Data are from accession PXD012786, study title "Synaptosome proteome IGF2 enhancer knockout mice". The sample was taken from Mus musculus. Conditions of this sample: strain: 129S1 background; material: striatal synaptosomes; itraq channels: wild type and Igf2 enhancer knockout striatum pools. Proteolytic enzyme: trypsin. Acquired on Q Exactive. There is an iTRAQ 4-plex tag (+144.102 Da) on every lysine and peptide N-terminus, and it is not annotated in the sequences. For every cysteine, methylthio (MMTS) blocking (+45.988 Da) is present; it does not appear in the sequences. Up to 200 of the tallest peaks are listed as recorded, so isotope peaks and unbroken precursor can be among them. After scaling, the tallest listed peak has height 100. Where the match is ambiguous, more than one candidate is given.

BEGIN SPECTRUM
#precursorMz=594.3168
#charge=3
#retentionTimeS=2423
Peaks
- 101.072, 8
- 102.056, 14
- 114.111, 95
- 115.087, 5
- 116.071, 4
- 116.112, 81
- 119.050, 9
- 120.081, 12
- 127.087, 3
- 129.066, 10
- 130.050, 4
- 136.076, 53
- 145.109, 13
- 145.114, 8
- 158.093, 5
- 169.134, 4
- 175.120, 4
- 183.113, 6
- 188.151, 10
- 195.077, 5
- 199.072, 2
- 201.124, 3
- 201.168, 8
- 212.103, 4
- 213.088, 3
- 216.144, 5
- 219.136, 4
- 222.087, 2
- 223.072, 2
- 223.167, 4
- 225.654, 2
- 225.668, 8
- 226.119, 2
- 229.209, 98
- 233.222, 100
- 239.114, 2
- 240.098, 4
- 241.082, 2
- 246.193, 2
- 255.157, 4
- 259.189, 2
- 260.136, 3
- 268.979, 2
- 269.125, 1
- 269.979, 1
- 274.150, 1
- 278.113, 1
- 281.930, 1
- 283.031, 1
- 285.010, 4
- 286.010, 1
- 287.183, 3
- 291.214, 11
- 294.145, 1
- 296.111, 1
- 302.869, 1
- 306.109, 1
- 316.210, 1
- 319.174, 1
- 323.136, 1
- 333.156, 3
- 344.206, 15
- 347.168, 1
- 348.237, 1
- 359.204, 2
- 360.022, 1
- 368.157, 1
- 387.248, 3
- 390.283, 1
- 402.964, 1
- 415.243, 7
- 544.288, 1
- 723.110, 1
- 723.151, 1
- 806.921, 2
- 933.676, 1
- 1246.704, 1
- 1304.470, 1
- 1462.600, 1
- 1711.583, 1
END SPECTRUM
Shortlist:
  AAGAEEYAQQEVVK - 90%
Modified residues: only the fixed ones
Precursor mass error: +2.2 ppm
Backbone bonds with an ion: 7 of 13
Taxon: Mus musculus
Fragment matches:
m/z 101.072: imm. Q
m/z 102.056: imm. E
m/z 114.111: reporter
m/z 116.112: reporter
m/z 136.076: imm. Y
m/z 145.109: tag ion
m/z 188.151: a1
m/z 216.144: b1
m/z 259.189: a2
m/z 287.183: b2
m/z 291.214: y1
m/z 316.210: a3
m/z 344.206: b3
m/z 387.248: a4
m/z 390.283: y2
m/z 415.243: b4
m/z 544.288: b5